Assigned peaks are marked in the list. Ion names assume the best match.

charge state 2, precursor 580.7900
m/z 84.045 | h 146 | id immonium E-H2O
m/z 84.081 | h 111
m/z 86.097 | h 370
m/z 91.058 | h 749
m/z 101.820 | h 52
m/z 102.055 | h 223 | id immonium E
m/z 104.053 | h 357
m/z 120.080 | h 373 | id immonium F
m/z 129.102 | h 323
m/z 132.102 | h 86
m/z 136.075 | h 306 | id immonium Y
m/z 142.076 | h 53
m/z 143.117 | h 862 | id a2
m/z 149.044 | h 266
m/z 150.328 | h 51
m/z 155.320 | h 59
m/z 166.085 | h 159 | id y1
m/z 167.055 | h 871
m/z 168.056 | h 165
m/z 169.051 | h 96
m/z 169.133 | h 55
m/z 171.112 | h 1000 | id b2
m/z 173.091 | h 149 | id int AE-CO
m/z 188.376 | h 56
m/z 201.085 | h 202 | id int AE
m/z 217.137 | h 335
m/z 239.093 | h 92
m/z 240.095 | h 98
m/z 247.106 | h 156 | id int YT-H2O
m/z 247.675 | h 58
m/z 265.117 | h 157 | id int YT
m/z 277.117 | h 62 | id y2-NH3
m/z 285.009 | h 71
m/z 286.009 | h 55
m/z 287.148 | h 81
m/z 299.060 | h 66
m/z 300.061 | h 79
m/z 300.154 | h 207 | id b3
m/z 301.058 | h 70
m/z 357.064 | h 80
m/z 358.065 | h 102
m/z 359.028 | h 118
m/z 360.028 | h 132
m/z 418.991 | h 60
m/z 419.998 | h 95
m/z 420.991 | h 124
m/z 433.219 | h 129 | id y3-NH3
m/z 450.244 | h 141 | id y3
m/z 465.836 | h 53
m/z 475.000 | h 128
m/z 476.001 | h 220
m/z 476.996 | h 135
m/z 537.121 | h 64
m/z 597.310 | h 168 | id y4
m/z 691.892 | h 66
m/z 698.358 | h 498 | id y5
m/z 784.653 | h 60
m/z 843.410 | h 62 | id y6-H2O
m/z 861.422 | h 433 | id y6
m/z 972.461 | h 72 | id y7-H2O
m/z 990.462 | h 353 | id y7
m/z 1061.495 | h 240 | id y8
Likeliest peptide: VAEYTFRQF (99%)
Mods: none
Theoretical neutral mass: 1159.5662 Da
Precursor mass error: -0.7 ppm
Share of listed intensity explained: 50%
Backbone bonds with an ion: 7 of 8
Residues whose order the peaks leave open: R7-Q8

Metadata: Origin (species): Homo sapiens. The sample: material: kidney tumour tissue; clinical group: renal cell carcinoma; extract: HLA class I immunopeptides (W6/32 immunoprecipitation); fraction: 4. Enzyme: none (no digestion step). Data acquired on Q Exactive HF.